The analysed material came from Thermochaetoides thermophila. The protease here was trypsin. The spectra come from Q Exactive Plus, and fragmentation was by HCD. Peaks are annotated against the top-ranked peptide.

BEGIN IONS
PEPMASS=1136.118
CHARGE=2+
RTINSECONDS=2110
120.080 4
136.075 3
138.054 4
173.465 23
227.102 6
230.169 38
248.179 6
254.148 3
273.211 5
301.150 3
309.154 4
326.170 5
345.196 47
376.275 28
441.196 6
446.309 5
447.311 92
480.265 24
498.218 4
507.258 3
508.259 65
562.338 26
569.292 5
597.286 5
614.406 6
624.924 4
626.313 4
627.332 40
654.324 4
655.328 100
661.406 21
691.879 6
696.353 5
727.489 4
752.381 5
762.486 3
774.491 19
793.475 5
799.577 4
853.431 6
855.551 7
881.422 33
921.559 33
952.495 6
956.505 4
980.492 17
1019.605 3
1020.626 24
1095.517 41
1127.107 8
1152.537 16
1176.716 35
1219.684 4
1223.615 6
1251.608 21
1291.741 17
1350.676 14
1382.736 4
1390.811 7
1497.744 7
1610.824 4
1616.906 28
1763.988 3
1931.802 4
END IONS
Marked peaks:
  376.28 y1
  447.31 y2
  562.34 y3
  661.41 y4
  774.49 y5
  921.56 y6
  1020.63 y7
  1176.72 y9
  1291.74 y10
  1390.81 y11
  1616.91 y13
  1763.99 y14
  345.20 b1
  508.26 b2
  655.33 b3
  752.38 b4
  881.42 b5
  980.49 b6
  1095.52 b7
  1152.54 b8
  1251.61 b9
  1350.68 b10
  1497.74 b11
  1610.82 b12
  480.27 a2
  627.33 a3
  853.43 a5
  952.50 a6
  1223.62 a9
  1127.11 precursor-H2O^2+
  227.10 internal PE
  326.17 internal PEV
  441.20 internal PEVN(deam)
  498.22 internal PEVN(deam)G
  597.29 internal PEVN(deam)GV
  120.08 immonium F
  136.08 immonium Y
  230.17 cleaved tag
Peptide call: (tmt)-DYFPEVN(deam)GVVFLVDAK(tmt) (prob. 99%)
Mods: a TMT 6/10/11-plex tag on the N-terminus, deamidation on N7 and a TMT 6/10/11-plex tag on K16 | Chemical formula: C102[13C]8H165N19[15N]2O30 | Share of listed intensity explained: 87% | Backbone bonds with an ion: 15 of 15 | Taxon: Chaetomium thermophilum